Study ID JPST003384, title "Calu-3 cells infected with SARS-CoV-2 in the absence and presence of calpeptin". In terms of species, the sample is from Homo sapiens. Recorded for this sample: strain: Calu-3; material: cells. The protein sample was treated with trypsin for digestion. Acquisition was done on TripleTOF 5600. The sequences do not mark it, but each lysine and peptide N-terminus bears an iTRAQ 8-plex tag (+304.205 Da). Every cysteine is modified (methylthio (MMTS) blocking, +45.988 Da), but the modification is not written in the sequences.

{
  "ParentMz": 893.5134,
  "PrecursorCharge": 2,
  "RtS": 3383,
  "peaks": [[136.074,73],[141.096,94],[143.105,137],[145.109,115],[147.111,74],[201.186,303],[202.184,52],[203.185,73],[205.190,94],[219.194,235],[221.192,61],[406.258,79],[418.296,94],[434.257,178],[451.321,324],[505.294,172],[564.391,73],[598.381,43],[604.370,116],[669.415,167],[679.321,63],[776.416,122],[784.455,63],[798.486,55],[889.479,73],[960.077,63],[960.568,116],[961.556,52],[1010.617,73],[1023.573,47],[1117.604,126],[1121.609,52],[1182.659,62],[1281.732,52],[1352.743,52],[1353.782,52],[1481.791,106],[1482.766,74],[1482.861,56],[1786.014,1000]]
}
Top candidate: EAVGDLLDAFK
Probability correct: 0.99
Mods: only the fixed ones
Chemical formula: C67[13C]14H132N18[15N]2O24
Backbone bonds with an ion: 9 of 10
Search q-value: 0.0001
Source protein: Eukaryotic translation initiation factor 4 gamma 1 (EIF4G1, Q04637)
Location: 525-535
Organism: Homo sapiens
Residues the ladder does not order: G4-D5
Matched peaks:
ion	m/z
a1	406.258
b1	434.257
y1	451.321
b2	505.294
y2	598.381
b3	604.370
y3	669.415
b5	776.416
y4	784.455
b6	889.479
y6	1010.617
b8	1117.604
y8	1182.659
y9	1281.732
precursor	1786.014